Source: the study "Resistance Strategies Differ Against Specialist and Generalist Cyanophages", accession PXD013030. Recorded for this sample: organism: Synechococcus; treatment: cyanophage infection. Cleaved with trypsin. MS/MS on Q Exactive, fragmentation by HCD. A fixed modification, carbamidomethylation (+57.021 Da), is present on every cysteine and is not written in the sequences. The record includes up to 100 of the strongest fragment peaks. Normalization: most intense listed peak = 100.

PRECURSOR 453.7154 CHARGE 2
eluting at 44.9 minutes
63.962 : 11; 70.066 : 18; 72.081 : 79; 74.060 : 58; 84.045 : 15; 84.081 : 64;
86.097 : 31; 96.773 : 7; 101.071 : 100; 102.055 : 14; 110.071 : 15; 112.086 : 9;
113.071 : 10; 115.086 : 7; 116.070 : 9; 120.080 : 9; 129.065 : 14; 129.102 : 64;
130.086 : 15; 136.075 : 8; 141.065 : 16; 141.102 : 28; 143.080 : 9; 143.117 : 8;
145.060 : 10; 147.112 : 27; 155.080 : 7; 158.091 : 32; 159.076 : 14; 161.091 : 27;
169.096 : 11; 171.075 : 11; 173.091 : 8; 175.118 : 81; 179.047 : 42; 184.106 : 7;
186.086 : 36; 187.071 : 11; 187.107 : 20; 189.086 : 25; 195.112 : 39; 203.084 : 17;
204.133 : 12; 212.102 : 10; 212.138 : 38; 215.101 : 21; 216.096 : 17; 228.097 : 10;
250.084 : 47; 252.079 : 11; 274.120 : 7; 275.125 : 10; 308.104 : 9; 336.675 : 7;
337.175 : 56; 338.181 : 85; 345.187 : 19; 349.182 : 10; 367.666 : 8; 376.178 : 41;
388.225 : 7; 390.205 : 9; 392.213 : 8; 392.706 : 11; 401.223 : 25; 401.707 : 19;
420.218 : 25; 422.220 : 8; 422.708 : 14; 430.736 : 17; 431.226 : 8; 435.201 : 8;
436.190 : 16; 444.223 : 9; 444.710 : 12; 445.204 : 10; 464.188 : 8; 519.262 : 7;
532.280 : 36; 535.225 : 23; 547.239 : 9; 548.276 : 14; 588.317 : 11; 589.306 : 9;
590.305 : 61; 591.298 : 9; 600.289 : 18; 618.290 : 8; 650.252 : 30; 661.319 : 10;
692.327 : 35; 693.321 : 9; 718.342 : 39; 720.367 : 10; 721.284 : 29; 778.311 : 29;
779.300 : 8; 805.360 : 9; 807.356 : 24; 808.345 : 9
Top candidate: VDGSQASSR
Match probability: 0.99
Alternatives: n/a
PTMs: none
Calculated mass: 905.4203 Da
Precursor mass error: -4.4 ppm
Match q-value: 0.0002
Residues whose order the peaks leave open: G3-S4
Assignments: 101.07: Q immonium | 175.12: y1 | 72.08: V immonium | 692.33: y7 | 158.09: y1-NH3 | 420.22: y4 | 807.36: y8 | 215.10: b2 | 187.11: a2 | 84.05: Q-NH3 immonium | 548.28: y5 | 444.71: prec-H2O(2+) | 445.20: prec-NH3(2+) | 349.18: y3 | 112.09: R-NH3 immonium